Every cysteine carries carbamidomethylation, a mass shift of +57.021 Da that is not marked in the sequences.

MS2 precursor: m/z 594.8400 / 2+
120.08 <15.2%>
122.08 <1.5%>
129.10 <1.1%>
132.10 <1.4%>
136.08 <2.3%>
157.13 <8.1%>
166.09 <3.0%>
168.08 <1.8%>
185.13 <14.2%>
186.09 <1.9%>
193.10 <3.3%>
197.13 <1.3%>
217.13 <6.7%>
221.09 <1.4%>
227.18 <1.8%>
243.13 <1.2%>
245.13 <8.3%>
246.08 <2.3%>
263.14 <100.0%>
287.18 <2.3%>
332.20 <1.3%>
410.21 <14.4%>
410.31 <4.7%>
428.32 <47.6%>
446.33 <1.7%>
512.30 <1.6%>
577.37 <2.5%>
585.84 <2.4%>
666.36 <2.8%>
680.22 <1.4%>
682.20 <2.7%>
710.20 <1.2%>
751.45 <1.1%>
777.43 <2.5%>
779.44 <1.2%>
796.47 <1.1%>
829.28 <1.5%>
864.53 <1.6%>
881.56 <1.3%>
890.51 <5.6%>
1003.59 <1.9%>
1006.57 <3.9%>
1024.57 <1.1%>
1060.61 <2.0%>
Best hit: QGILDRLINF [very strong, 99%]
Chemical formula: C54H89N15O15
Monoisotopic mass: 1187.6663 Da
Precursor error: -0.7 ppm
Backbone bonds with an ion: 6 of 9
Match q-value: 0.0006
From protein: ATP-dependent RNA helicase cgh-1 (cgh-1, Q95YF3)
Organism: Caenorhabditis elegans
Residues the ladder does not order: D5-L7, I8-N9
Assigned peaks: 120.08 = F immonium; 166.09 = y1; 168.08 = b2-H2O; 186.09 = b2; 512.30 = b9 2+; 585.84 = precursor-H2O 2+; 666.36 = b6-NH3; 777.43 = y6; 779.44 = b7-NH3; 796.47 = b7; 890.51 = y7; 1003.59 = y8; 1006.57 = b9-NH3; 1060.61 = y9

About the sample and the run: Species of origin: Caenorhabditis elegans. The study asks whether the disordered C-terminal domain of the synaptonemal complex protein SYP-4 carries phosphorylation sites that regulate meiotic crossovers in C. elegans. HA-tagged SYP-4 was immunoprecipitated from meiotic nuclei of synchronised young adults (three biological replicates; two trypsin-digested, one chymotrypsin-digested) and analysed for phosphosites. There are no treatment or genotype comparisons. Meiotic nuclei isolated from young adults; anti-HA immunoprecipitation of SYP-4::HA, SDS-PAGE, in-gel trypsin or chymotrypsin digestion; nanoLC C18 (HSS T3) coupled to Orbitrap Fusion Lumos, positive mode, data-dependent MS/MS; Mascot search with phospho (STY). Experimental condition: strain: syp-4::ha(ie29); gfp::cosa-1(meIs8); genotype: HA-tagged SYP-4, GFP-tagged COSA-1; material: meiotic nuclei from germline; time: young adult (48 hours after L1); medium: peptone-enriched nematode growth medium with E. coli OP50; treatment: bait: anti-HA antibody (SYP-4::HA); extract: anti-HA immunoprecipitation, in-gel digestion. Digestion protease: chymotrypsin.